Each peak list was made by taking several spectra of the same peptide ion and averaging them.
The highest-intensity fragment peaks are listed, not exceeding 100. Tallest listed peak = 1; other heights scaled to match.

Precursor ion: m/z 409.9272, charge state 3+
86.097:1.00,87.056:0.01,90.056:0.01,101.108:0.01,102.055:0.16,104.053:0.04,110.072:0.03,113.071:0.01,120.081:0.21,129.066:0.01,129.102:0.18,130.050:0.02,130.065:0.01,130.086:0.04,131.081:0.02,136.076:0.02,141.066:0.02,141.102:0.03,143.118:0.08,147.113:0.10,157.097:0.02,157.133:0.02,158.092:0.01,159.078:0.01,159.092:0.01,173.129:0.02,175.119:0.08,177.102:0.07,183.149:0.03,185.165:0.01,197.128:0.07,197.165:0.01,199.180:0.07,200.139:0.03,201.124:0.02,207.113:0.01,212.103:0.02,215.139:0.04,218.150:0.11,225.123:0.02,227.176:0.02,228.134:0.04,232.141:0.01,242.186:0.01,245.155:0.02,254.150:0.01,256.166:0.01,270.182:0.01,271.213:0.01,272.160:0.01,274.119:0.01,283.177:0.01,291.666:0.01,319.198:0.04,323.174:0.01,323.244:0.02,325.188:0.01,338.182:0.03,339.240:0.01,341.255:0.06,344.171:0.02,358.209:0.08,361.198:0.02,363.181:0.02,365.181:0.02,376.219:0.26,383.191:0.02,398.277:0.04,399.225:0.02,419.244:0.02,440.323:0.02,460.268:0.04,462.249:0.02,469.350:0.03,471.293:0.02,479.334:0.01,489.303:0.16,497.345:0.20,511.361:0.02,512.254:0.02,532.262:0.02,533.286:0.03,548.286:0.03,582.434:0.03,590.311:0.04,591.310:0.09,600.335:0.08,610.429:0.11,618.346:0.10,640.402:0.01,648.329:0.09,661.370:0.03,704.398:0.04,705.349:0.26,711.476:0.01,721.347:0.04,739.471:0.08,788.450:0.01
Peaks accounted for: 147.113 is y1, 218.150 is y2, 319.198 is y3, 376.219 is y4, 489.303 is y5, 245.155 is y5²⁺, 618.346 is y6, 788.450 is y8, 242.186 is b2, 341.255 is b3, 440.323 is b4, 497.345 is b5, 610.429 is b6, 739.471 is b7, 129.102 is y1-H2O, 130.086 is y1-NH3, 200.139 is y2-H2O, 201.124 is y2-NH3, 358.209 is y4-H2O, 471.293 is y5-H2O, 600.335 is y6-H2O, 323.244 is b3-H2O, 479.334 is b5-H2O, 101.108 is a1, 469.350 is a5, 582.434 is a6, 711.476 is a7, 131.081 is internal-GT-CO, 141.066 is internal-GT-H2O, 157.097 is internal-VG, 159.078 is internal-GT, 254.150 is internal-IGT-H2O, 256.166 is internal-VVG, 270.182 is internal-VGL, 272.160 is internal-IGT, 399.225 is internal-VGLE, 86.097 is L/I immonium, 102.055 is E immonium
Best match: KLVVGLEIGTAK (near certain, 99%)
Matched intensity: 60%; Bond coverage: 10 of 11; Protein: Cell division protein FtsA (ftsA, P0ABH0); Taxon: Escherichia coli; Order not fixed by the main ion series: K1-L2

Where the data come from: Sample from Escherichia coli. Fragment ions were generated by HCD.